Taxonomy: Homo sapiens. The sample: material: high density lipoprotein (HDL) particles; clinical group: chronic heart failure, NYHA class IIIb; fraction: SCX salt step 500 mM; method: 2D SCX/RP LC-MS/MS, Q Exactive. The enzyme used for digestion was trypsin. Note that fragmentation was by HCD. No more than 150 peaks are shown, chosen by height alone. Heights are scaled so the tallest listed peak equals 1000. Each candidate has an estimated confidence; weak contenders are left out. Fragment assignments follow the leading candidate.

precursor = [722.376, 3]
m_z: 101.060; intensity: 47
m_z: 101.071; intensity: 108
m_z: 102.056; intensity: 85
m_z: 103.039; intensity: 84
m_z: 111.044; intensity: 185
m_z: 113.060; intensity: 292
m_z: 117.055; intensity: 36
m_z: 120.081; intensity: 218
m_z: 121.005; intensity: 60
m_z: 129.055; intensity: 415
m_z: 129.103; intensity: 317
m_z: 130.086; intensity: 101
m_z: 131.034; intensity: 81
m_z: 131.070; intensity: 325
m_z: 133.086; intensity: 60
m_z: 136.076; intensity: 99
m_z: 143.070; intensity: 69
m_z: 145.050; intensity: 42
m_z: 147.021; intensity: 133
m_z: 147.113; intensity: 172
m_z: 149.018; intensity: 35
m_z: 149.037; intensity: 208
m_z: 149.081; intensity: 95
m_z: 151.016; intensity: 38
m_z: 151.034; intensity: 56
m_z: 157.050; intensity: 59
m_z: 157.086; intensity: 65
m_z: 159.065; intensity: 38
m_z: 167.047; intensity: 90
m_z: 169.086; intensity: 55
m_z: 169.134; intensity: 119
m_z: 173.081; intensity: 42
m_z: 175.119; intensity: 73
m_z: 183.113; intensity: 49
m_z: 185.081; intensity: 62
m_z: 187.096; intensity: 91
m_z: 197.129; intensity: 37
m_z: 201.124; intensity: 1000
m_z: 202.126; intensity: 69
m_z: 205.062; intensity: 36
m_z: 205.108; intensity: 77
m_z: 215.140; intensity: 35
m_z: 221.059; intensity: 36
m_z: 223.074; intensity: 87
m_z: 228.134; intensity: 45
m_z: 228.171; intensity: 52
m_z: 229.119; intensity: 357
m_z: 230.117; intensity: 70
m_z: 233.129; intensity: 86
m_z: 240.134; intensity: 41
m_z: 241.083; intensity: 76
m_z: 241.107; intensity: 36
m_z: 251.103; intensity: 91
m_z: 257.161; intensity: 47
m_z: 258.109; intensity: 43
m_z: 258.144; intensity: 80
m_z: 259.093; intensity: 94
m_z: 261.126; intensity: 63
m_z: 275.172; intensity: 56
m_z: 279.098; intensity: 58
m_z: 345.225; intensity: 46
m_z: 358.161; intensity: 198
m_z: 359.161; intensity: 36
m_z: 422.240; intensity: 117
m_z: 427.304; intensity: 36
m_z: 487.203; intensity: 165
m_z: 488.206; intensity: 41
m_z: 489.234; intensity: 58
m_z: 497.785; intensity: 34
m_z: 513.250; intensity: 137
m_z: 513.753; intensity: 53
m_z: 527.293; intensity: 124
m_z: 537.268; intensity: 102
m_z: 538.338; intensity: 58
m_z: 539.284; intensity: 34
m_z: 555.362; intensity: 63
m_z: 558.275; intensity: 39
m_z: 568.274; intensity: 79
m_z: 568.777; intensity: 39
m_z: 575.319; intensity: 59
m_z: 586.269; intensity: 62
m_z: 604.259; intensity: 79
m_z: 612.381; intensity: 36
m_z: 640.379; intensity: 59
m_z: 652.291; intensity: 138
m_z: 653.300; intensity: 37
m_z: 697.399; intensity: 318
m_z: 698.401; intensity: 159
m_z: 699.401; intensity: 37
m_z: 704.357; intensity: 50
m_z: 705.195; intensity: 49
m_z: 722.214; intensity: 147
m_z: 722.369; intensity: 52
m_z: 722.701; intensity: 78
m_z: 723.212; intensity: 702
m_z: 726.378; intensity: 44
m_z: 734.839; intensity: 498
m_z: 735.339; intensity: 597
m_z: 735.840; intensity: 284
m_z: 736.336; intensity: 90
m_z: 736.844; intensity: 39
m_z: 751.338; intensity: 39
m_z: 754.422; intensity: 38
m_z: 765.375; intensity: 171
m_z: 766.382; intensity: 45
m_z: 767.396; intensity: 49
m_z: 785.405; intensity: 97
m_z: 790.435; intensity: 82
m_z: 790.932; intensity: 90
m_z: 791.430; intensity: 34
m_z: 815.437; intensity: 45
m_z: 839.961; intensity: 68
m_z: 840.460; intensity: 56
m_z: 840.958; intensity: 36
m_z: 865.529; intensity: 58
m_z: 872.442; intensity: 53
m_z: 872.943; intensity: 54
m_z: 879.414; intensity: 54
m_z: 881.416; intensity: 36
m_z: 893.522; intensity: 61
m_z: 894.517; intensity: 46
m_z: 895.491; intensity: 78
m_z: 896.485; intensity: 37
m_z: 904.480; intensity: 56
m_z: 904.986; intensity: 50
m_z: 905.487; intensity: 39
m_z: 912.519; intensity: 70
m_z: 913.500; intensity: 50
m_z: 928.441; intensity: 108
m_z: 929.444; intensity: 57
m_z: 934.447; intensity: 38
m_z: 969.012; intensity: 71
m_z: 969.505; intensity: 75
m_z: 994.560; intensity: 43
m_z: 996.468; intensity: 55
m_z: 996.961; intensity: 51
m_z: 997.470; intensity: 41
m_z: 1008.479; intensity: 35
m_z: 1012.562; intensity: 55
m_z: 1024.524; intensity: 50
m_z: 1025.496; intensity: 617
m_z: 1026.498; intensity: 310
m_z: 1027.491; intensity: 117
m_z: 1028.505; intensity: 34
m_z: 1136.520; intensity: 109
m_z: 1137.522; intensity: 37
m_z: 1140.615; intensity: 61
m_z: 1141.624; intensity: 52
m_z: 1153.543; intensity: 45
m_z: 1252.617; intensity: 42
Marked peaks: 101.07: immonium Q; 102.06: immonium E; 120.08: immonium F; 129.10: y(1)-H2O; 130.09: y(1)-NH3; 136.08: immonium Y; 147.11: y(1); 201.12: a(2); 202.13: a(2) M+1; 228.13: VQ internal; 228.17: VK internal; 229.12: b(2); 241.08: EE-H2O internal; 257.16: y(2)-H2O; 258.14: y(2)-NH3; 259.09: EE internal; 275.17: y(2); 358.16: b(3); 422.24: y(3); 427.30: VKAK internal; 487.20: b(4); 488.21: b(4) M+1; 489.23: PYLD internal; 497.79: b(9)-H2O(2+); 513.25: y(8)(2+); 513.75: y(8)(2+) M+1; 537.27: y(4); 558.28: a(5); 568.27: y(9)-H2O(2+); 568.78: y(9)-H2O(2+) M+1; 586.27: b(5); 604.26: PYLDD internal; 652.29: y(5); 653.30: y(5) M+1; 726.38: y(12)(2+); 765.38: y(6); 766.38: y(6) M+1; 767.40: b(7)-H2O; 785.41: b(7); 790.44: y(13)(2+); 790.93: y(13)(2+) M+1; 791.43: y(13)(2+) M+2; 839.96: y(14)(2+); 840.46: y(14)(2+) M+1; 840.96: y(14)(2+) M+2; 872.44: b(15)(2+); 872.94: b(15)(2+) M+1; 895.49: b(8)-H2O; 904.48: y(15)(2+); 904.99: y(15)(2+) M+1; 905.49: y(15)(2+) M+2; 913.50: b(8); 928.44: y(7); 929.44: y(7) M+1; 969.01: y(16)(2+); 969.51: y(16)(2+) M+1; 994.56: b(9)-H2O; 1008.48: y(8)-NH3; 1012.56: b(9); 1025.50: y(8); 1026.50: y(8) M+1; 1136.52: y(9)-NH3; 1137.52: y(9)-NH3 M+1; 1140.62: b(10); 1141.62: b(10) M+1; 1153.54: y(9); 1252.62: y(10)
Match: DLEEVKAKVQPYLDDFQK [almost certain]
Calculated mass: 2164.1052 Da | Matched intensity: 47% | Bond coverage: 16 of 17 | Precursor neutral mass: 2164.106 Da